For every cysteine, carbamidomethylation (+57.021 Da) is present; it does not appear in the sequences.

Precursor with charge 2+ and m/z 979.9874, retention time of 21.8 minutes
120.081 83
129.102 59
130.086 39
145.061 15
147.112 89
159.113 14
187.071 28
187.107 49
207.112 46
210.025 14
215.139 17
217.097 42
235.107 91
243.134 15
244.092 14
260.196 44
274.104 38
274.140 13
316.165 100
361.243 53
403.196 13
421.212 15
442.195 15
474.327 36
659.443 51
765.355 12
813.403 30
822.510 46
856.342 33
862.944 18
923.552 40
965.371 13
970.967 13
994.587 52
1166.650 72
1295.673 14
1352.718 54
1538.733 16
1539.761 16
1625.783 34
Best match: FSVSGEGEGDATYGKLTLK
Estimated probability: 0.99
Modified residues: none | Molecular formula: C86H135N21O31 | Calculated mass: 1957.9633 Da | Precursor error: -1.6 ppm | Bonds covered: 14 of 18 | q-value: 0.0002 | Source protein: Green fluorescent protein (GFP, P42212) | Location: 27-45 | Taxon: Aequorea victoria | Observed mass: 1957.960 Da
Annotation: 120.081 (imm F), 129.102 (y1-H2O), 130.086 (y1-NH3), 145.061 (internal SG), 147.112 (y1), 159.113 (internal SV-CO), 187.071 (internal GE), 187.107 (internal SV), 207.112 (a2), 215.139 (internal LT), 217.097 (b2-H2O), 235.107 (b2), 244.092 (internal GEG), 260.196 (y2), 274.104 (internal SGE), 274.140 (internal SVS), 316.165 (b3-H2O), 361.243 (y3), 403.196 (b4-H2O), 421.212 (b4), 474.327 (y4), 659.443 (y6), 813.403 (y16²⁺), 822.510 (y7), 862.944 (y17²⁺), 923.552 (y8), 965.371 (b10), 970.967 (precursor-H2O²⁺), 994.587 (y9), 1166.650 (y11), 1295.673 (y12), 1352.718 (y13), 1625.783 (y16)

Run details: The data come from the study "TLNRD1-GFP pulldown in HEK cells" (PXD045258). Taxonomy: Homo sapiens. Conditions of this sample: strain: HEK293T; material: cell lysate; genotype: transient expression of GFP; treatment: GFP bait (control); medium: DMEM with 10% fetal bovine serum; extract: GFP-Trap pulldown. Protein cleavage by trypsin. Acquisition: HCD on Orbitrap Fusion Lumos.